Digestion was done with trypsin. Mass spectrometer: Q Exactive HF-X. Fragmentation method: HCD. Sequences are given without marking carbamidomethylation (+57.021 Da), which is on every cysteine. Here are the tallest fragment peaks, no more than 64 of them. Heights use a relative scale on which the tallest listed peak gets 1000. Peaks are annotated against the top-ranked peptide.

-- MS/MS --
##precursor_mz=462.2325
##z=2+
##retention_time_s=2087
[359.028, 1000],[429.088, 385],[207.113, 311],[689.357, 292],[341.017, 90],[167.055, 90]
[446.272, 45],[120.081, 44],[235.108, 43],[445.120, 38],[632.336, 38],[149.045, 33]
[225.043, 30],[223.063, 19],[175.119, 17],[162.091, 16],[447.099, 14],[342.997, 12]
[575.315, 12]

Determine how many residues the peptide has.
The peptide has 9 residues.

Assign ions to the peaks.
mz,ion
207.113,a2
689.357,y7
446.272,y4
120.081,Imm-F
235.108,b2
632.336,y6
175.119,y1
575.315,y5

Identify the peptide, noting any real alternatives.
SFGGEGLTR - 99%

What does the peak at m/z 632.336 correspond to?
For m/z 632.336, the assignment is y6: the last 6 residues (GEGLTR), charge 1+.

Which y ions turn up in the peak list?
y1, y4, y5, y6 and y7.

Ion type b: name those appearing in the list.
b2.